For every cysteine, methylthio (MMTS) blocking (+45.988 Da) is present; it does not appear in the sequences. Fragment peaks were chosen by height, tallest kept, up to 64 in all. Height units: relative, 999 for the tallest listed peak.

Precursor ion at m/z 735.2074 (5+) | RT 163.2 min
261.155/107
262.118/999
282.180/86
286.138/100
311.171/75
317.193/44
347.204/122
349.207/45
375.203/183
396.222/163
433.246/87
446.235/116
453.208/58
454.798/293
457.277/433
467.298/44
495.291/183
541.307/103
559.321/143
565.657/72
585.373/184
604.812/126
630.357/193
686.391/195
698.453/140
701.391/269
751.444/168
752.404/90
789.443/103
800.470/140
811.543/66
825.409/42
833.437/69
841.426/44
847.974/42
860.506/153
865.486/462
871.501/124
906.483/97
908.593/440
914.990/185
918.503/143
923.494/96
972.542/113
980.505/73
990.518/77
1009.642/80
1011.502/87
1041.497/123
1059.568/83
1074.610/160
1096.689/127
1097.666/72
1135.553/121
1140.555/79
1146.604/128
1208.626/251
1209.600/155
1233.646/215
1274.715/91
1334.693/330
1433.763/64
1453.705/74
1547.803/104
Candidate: LGDVRPLNIDDVDSIIKDFHAELSTPLLKPVNK
Confidence: 90%
PTMs: none
Molecular formula: C165H271N43O51
Calculated monoisotopic mass: 3670.9934 Da
Backbone bonds with an ion: 12 of 32
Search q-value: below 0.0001
Protein match: Homocitrate synthase, mitochondrial (LYS21, Q12122)
Protein positions: 386-418
Species: Saccharomyces cerevisiae
Observed mass: 3671.001 Da
Order not shown by the fragments: L1-D3, V4-R5, P6-L7, I9-D11, V12-S24, P30-V31, N32-K33
Annotation: 261.155 = y2, 286.138 = b3, 311.171 = b6-NH3++, 433.246 = b8++, 454.798 = y8++, 457.277 = y4, 541.307 = b5, 585.373 = y5, 604.812 = b11++, 698.453 = y6, 751.444 = b7, 811.543 = y7, 865.486 = b8, 908.593 = y8, 923.494 = b17-H2O++, 1009.642 = y9, 1208.626 = b11

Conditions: Organism: Saccharomyces cerevisiae. The sample: material: whole cell lysate, affinity pulldown eluate; medium: YPD; time: mid-exponential phase. enzyme=trypsin. Source instrument: Q Exactive.